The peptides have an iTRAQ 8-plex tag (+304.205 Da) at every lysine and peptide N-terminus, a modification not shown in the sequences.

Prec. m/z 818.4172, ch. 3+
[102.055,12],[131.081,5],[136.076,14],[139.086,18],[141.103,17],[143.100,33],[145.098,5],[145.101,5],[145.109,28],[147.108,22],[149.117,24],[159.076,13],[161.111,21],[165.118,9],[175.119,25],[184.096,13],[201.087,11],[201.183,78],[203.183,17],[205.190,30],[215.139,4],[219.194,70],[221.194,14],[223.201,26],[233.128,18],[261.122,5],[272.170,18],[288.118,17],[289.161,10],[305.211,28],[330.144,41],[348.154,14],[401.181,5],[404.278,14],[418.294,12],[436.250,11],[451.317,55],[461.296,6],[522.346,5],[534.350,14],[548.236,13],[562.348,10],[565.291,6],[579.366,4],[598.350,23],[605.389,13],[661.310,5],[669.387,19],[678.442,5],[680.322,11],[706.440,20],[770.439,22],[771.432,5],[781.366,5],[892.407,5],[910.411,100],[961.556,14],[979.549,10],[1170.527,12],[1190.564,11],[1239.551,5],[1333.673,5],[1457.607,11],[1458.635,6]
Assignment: MEDTEPYSAELLTAM[Oxidation]K 99%
Modifications: oxidation on M15; Elemental formula: C92[13C]14H173N23[15N]2O36S2; Error: -1.2 ppm; Bonds covered: 10 of 15; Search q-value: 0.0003; Taxon: Acanthochromis polyacanthus
Peak labels: immonium E at 102.055; immonium Y at 136.076; SAE internal at 288.118; cleaved tag at 305.211; PYS-H2O internal at 330.144; PYS internal at 348.154; b(1) at 436.250; y(1) at 451.317; y(2)-CH4SO at 534.350; PYSAE internal at 548.236; b(2) at 565.291; y(2) at 598.350; y(3)-CH4SO at 605.389; y(3) at 669.387; b(3) at 680.322; y(4)-CH4SO at 706.440; y(4) at 770.439; b(4) at 781.366; b(5)-H2O at 892.407; b(5) at 910.411; b(7) at 1170.527; b(8)-H2O at 1239.551

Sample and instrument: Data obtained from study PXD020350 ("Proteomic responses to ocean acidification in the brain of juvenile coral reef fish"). The analysed material came from Acanthochromis polyacanthus. The proteins underwent trypsin digestion. Measurements were performed with Q Exactive HF as the instrument.